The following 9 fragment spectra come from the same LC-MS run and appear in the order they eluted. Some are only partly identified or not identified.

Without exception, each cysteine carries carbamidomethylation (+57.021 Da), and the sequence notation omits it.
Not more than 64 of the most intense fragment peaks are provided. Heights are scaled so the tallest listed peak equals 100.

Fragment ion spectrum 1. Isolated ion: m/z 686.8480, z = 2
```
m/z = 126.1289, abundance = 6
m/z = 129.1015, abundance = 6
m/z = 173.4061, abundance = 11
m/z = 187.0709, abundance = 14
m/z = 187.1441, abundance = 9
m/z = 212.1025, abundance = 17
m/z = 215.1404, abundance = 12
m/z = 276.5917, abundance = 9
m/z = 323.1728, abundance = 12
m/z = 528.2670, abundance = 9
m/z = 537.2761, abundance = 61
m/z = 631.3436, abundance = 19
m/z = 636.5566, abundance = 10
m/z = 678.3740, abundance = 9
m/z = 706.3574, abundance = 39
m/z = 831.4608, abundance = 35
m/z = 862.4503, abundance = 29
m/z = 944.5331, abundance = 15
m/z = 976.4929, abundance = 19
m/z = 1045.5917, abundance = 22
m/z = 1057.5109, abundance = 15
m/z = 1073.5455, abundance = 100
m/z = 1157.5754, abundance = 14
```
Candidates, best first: {"DAIPNGVTLCNAK": 0.90}
Calculated mass: 1371.6816 Da
Precursor error: -0.1 ppm
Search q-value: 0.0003
Protein's organism: Ferrimicrobium acidiphilum
Matched peaks: y10 at 1073.5455, y10(2+) at 537.2761, y6 at 706.3574, y8 at 862.4503, y9 at 976.4929, internal-PN at 212.1025, b2 at 187.0709, internal-TL at 215.1404, y10-H2O(2+) at 528.2670, internal-TL-CO at 187.1441, y1-H2O at 129.1015

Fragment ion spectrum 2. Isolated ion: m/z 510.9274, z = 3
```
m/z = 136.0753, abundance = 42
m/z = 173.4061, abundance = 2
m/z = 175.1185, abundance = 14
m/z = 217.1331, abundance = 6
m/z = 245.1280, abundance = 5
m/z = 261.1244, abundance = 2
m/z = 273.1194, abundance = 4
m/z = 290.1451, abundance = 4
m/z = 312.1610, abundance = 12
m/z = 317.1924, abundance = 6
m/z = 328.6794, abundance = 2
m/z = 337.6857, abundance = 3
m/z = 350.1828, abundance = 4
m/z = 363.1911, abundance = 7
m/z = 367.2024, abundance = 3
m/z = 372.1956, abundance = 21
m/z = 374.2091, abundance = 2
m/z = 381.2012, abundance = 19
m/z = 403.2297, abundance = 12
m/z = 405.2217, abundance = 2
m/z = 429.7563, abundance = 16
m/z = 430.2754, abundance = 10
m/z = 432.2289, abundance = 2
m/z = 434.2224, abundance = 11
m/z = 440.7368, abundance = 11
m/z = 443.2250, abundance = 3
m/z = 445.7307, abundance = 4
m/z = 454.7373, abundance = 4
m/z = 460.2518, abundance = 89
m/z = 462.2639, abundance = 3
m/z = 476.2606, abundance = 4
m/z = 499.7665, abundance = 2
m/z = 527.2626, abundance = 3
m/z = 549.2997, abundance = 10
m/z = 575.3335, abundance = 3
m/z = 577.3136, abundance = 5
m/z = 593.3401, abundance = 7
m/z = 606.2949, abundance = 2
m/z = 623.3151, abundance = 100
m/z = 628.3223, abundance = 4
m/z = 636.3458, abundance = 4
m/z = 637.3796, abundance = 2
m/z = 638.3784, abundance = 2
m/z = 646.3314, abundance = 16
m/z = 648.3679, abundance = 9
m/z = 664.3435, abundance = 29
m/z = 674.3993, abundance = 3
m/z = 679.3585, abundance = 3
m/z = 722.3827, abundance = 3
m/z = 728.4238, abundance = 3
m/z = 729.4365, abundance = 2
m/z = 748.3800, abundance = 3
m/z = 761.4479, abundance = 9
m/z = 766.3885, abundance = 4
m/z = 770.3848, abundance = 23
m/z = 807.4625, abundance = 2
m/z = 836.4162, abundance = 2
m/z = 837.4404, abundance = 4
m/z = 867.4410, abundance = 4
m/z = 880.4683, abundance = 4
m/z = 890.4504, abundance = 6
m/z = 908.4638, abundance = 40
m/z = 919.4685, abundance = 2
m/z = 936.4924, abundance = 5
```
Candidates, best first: {"GPLHATSPFYGIDR": 0.99}
Calculated mass: 1529.7627 Da
Precursor error: -1.5 ppm
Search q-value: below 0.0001
Protein's organism: Ferrimicrobium acidiphilum
Matched peaks: y5 at 623.3151, y4 at 460.2518, imm. Y at 136.0753, b9 at 908.4638, b7 at 664.3435, y6 at 770.3848, b8-H2O(2+) at 372.1956, b8(2+) at 381.2012, b7-H2O at 646.3314, y1 at 175.1185, y3 at 403.2297, y5(2+) at 312.1610, y7(2+) at 434.2224, internal-PF-CO at 217.1331, b9-H2O at 890.4504, internal-PF at 245.1280, b6 at 577.3136, a9 at 880.4683, b9(2+) at 454.7373, b5 at 476.2606, b9-H2O(2+) at 445.7307, y2 at 290.1451, a7 at 636.3458, y7 at 867.4410, y2-NH3 at 273.1194, b10-H2O(2+) at 527.2626, y4-NH3 at 443.2250, b4 at 405.2217, y5-NH3 at 606.2949
Likely also present: GVHVVTVNEYLAAR [z=3] - y3 at 317.1924, y4 at 430.2754, b6 at 593.3401, y6 at 722.3827

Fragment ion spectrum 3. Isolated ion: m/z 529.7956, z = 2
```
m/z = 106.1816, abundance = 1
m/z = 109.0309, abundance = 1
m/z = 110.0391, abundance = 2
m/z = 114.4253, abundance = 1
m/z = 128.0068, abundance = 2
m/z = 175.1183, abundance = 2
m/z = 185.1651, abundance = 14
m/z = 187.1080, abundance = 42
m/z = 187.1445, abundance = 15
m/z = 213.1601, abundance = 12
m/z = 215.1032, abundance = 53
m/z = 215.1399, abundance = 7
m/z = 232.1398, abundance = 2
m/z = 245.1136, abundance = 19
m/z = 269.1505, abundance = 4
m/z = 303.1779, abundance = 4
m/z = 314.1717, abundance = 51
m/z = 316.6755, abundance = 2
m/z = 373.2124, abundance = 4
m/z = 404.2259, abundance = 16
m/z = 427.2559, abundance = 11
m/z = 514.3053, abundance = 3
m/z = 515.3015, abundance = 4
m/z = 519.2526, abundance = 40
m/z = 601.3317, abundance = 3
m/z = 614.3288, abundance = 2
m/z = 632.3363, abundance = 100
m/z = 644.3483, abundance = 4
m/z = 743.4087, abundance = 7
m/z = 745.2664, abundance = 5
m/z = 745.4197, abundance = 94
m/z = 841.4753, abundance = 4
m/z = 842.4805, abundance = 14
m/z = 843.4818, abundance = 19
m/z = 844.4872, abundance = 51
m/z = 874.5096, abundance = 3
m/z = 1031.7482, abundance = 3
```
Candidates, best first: {"DVVIIDTAGR": 0.99}
Calculated mass: 1057.5768 Da
Precursor error: -0.1 ppm
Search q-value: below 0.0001
Protein's organism: Ferrimicrobium acidiphilum
Matched peaks: y6 at 632.3363, y7 at 745.4197, b2 at 215.1032, y8 at 844.4872, b3 at 314.1717, a2 at 187.1080, y5 at 519.2526, y4 at 404.2259, internal-VI-CO at 185.1651, internal-VI at 213.1601, b4 at 427.2559, y7(2+) at 373.2124, y3 at 303.1779, y2 at 232.1398, y6-H2O at 614.3288, y1 at 175.1183, y6(2+) at 316.6755

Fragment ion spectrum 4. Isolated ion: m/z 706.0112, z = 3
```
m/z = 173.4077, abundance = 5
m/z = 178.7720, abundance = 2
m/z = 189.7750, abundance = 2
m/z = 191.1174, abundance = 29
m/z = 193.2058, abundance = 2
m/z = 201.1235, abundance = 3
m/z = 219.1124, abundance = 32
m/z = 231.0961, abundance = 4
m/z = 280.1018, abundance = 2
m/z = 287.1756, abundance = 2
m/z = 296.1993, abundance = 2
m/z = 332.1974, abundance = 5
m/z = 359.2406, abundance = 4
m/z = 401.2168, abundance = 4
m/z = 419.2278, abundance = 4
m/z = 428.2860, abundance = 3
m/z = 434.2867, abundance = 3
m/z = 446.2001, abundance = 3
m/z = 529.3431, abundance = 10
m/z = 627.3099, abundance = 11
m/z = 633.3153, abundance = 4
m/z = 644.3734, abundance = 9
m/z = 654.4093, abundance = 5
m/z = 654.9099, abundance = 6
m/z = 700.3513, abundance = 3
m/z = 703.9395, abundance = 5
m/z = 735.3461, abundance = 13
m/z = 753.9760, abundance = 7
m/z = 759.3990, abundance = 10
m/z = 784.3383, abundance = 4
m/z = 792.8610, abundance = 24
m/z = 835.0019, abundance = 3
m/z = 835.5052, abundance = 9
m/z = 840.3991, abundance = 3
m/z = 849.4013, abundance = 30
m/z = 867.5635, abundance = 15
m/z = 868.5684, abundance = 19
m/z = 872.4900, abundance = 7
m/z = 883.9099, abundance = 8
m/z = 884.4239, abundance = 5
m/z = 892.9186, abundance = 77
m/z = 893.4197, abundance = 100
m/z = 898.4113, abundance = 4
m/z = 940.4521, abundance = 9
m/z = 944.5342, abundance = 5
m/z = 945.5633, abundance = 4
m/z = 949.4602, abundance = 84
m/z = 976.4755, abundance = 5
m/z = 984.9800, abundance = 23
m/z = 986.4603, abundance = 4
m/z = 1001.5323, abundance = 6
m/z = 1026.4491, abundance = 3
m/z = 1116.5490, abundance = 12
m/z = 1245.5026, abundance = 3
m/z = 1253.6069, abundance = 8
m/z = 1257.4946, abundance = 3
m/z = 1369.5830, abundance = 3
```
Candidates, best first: {"FALSLDSEHDELDDGLLAR": 0.99}
Calculated mass: 2115.0120 Da
Precursor error: -0.1 ppm
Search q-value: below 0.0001
Protein's organism: Ferrimicrobium acidiphilum
Matched peaks: y16(2+)+i at 893.4197, y17(2+) at 949.4602, y16(2+) at 892.9186, b2 at 219.1124, y15(2+) at 849.4013, a2 at 191.1174, y14(2+) at 792.8610, y18(2+) at 984.9800, y13(2+) at 735.3461, y10 at 1116.5490, y11(2+) at 627.3099, y7 at 759.3990, y5 at 529.3431, y6 at 644.3734, y17-H2O(2+) at 940.4521, y11 at 1253.6069, y16-H2O(2+) at 883.9099, y8 at 872.4900, y9 at 1001.5323, b3 at 332.1974, y3 at 359.2406, b4 at 419.2278, b4-H2O at 401.2168, y15-H2O(2+) at 840.3991, internal-LS at 201.1235

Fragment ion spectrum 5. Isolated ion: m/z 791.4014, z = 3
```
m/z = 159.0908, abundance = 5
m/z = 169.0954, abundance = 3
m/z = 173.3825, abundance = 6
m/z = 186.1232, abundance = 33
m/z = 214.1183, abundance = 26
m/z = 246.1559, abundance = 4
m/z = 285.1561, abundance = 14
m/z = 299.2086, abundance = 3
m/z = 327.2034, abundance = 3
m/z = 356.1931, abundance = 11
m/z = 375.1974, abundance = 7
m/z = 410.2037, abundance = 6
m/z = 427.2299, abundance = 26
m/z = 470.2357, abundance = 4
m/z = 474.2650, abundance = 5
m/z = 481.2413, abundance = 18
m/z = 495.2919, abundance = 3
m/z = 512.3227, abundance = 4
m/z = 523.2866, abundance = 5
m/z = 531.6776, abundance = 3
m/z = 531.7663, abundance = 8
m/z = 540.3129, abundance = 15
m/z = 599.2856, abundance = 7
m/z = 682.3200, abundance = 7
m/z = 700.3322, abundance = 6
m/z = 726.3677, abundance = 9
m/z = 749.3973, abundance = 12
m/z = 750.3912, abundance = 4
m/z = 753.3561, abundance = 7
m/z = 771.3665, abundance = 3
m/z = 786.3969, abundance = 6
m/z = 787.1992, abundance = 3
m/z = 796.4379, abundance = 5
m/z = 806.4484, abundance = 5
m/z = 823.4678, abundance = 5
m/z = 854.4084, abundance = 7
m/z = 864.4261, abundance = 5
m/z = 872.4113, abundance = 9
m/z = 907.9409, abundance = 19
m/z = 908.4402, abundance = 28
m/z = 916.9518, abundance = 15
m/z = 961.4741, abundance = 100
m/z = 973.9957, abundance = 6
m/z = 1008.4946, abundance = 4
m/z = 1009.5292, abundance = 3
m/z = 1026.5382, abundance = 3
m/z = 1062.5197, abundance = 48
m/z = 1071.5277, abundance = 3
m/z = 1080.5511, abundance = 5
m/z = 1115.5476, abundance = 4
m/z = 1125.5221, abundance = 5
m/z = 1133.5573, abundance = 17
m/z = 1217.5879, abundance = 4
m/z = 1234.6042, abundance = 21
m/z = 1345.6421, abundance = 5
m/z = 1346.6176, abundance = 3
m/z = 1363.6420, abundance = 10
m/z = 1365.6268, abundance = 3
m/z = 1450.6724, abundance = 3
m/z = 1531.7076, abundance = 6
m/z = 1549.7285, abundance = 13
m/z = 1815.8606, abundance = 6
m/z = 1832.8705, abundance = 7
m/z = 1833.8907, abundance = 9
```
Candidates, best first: {"NVAAAIPSVWETATPDQFVEAR": 0.99}
Calculated mass: 2371.1808 Da
Precursor error: +0.7 ppm
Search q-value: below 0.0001
Protein's organism: Ferrimicrobium acidiphilum
Matched peaks: y8 at 961.4741, y9 at 1062.5197, a2 at 186.1232, y16-NH3(2+) at 908.4402, b2 at 214.1183, b5 at 427.2299, y11 at 1234.6042, y16-H2O(2+) at 907.9409, y8(2+) at 481.2413, y10 at 1133.5573, y16(2+) at 916.9518, b6 at 540.3129, b3 at 285.1561, y13 at 1549.7285, y6 at 749.3973, b4 at 356.1931, y12 at 1363.6420, y9(2+) at 531.7663, y16 at 1832.8705, internal-PSVWE at 599.2856, y3 at 375.1974, y12(2+) at 682.3200, b5-NH3 at 410.2037, internal-PSVWET at 700.3322, y13-H2O at 1531.7076, y16-NH3 at 1815.8606, y7 at 864.4261, imm. W at 159.0908, b9 at 823.4678, y4 at 474.2650, b9-NH3 at 806.4484, y12-H2O at 1345.6421, b6-NH3 at 523.2866, a6 at 512.3227, y10-H2O at 1115.5476, y11-NH3 at 1217.5879, y2 at 246.1559, y12-NH3 at 1346.6176, internal-AAAI at 327.2034, y20-NH3(2+) at 1071.5277

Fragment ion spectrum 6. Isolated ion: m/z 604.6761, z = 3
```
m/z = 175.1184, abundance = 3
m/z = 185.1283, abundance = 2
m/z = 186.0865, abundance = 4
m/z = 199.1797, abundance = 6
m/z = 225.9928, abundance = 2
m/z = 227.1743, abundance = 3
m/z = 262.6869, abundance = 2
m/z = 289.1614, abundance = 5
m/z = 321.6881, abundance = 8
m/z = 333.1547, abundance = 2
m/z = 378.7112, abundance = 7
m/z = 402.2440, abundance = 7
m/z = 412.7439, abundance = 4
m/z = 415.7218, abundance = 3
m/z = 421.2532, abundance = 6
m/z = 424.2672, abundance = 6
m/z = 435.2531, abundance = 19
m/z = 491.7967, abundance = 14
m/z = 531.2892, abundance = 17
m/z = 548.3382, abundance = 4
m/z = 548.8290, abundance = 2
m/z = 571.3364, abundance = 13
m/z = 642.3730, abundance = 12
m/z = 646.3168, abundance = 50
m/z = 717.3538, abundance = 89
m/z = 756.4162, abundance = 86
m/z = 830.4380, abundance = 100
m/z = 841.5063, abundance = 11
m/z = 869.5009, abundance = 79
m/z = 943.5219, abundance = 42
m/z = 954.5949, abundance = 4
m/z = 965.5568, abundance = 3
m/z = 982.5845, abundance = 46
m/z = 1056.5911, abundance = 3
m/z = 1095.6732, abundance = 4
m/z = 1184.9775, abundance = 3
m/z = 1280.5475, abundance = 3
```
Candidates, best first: {"RGPIFANILLADELNR": 0.99}
Calculated mass: 1811.0054 Da
Precursor error: +0.6 ppm
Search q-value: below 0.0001
Protein's organism: Ferrimicrobium acidiphilum
Matched peaks: y7 at 830.4380, y6 at 717.3538, b7 at 756.4162, b8 at 869.5009, y5 at 646.3168, b9 at 982.5845, y8 at 943.5219, b8(2+) at 435.2531, y4 at 531.2892, b9(2+) at 491.7967, b5 at 571.3364, b6 at 642.3730, a8 at 841.5063, b6(2+) at 321.6881, b7(2+) at 378.7112, y3 at 402.2440, b4 at 424.2672, internal-IL-CO at 199.1797, y2 at 289.1614, internal-AN at 186.0865, a9 at 954.5949, b10(2+) at 548.3382, b10 at 1095.6732, internal-IL at 227.1743, b9-NH3 at 965.5568, y7(2+) at 415.7218, y1 at 175.1184, internal-FAN at 333.1547, internal-LA at 185.1283

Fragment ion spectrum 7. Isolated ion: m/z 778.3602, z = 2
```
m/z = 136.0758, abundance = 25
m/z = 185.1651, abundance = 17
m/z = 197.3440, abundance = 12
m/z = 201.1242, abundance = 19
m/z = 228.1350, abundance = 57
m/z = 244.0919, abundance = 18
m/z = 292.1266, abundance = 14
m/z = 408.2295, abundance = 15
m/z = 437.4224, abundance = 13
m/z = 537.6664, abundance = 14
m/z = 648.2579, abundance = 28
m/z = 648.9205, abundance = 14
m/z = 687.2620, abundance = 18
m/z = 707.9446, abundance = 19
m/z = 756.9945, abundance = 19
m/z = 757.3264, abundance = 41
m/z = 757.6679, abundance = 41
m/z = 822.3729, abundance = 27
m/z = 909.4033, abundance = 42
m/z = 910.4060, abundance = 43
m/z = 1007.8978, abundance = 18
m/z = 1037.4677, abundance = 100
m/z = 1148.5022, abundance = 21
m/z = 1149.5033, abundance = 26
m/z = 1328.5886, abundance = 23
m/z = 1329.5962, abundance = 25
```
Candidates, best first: {"INYQGASGNENFNK": 0.90}
Calculated mass: 1554.7063 Da
Precursor error: -0.3 ppm
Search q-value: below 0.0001
Protein's organism: Ferrimicrobium acidiphilum
Matched peaks: y10 at 1037.4677, b2 at 228.1350, y8+i at 910.4060, y8 at 909.4033, y7 at 822.3729, b11+i at 1149.5033, y12+i at 1329.5962, imm. Y at 136.0758, y12 at 1328.5886, b11 at 1148.5022, internal-NE at 244.0919, y3 at 408.2295

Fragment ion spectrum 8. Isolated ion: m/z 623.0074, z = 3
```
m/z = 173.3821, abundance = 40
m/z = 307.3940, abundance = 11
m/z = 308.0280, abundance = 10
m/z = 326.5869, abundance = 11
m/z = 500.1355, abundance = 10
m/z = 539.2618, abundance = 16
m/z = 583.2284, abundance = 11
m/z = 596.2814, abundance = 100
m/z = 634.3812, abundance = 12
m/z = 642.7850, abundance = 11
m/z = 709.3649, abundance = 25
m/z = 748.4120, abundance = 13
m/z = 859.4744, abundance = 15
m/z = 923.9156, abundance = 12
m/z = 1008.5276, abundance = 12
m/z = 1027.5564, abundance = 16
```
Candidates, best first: {"VGFALAQTAVSLLGGSYGR": 0.60}
Matched peaks: y6 at 596.2814, y7 at 709.3649, y5 at 539.2618, b11-H2O at 1027.5564, b9 at 859.4744, y10 at 1008.5276

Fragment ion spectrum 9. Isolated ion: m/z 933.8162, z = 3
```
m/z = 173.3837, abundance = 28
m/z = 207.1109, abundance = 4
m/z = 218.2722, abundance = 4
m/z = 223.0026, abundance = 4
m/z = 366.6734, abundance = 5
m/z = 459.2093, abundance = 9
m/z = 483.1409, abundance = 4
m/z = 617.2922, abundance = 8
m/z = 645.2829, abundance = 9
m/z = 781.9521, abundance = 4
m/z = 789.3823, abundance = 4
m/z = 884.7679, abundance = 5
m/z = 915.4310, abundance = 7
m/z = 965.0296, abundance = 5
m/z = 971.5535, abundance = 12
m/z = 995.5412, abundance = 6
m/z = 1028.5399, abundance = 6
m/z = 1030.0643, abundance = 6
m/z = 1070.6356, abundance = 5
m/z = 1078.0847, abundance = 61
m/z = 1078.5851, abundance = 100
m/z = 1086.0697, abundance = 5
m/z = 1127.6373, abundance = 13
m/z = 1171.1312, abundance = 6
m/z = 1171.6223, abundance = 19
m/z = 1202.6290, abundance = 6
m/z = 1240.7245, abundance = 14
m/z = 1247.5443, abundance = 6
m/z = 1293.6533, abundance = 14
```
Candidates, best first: {"LTDEWPEYQFHLLGVGEEILALAR": 0.90}
Calculated mass: 2798.4279 Da
Precursor error: -0.4 ppm
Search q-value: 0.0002
Protein's organism: Ferrimicrobium acidiphilum
Matched peaks: y19(2+)+i at 1078.5851, y19(2+) at 1078.0847, y12 at 1240.7245, y11 at 1127.6373, y9 at 971.5535, b4 at 459.2093, b5 at 645.2829, a5 at 617.2922, y20(2+) at 1171.1312, y17(2+) at 965.0296, y10 at 1070.6356

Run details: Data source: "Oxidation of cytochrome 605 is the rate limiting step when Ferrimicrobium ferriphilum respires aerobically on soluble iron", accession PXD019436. Species sampled: Ferrimicrobium acidiphilum DSM 19497. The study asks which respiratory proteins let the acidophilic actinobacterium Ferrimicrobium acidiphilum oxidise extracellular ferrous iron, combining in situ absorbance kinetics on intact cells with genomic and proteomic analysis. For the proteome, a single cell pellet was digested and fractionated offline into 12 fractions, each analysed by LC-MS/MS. The sample was digested using trypsin. For these measurements the instrument was Orbitrap Fusion and fragmentation was done by HCD.